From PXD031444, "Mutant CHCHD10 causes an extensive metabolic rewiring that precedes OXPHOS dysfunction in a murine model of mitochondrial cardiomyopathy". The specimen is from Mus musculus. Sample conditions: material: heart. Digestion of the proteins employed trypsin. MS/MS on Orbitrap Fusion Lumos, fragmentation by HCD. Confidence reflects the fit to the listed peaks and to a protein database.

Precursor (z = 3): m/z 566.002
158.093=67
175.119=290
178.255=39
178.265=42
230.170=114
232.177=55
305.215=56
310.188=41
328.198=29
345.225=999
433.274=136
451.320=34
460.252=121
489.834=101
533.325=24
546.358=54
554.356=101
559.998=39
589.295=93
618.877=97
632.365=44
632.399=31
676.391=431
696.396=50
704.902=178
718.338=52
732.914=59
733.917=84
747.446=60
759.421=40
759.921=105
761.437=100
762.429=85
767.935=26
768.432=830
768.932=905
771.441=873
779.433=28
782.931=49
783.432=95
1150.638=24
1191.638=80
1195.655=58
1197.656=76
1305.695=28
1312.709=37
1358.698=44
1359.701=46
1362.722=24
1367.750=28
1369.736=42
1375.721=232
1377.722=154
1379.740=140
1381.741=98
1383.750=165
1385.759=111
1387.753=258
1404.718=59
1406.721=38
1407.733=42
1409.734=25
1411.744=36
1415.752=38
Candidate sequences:
1) (tmtpro)-QLK(tmtpro)EEDGLR (very high)
Modifications: a TMTpro tag on the N-terminus and a TMTpro tag on K3
Molecular formula: C61[13C]14H128N16[15N]4O23
Bonds covered: 8 of 8
From protein: Vesicle-associated membrane protein-associated protein B (Vapb, Q9QY76)
Protein positions: 189-197
Organism: Mus musculus
Order not fixed by the main ion series: none
What each peak is: 158.093 -> y1-NH3, 175.119 -> y1, 305.215 -> cleaved tag, 328.198 -> y3-NH3, 345.225 -> y3, 433.274 -> b1, 460.252 -> y4, 489.834 -> b3^2+, 546.358 -> b2, 554.356 -> b4^2+, 559.998 -> precursor-H2O^3+, 589.295 -> y5, 618.877 -> b5^2+, 632.365 -> y8^2+, 676.391 -> b6^2+, 704.902 -> b7^2+, 718.338 -> y6, 761.437 -> b8^2+, 1150.638 -> y7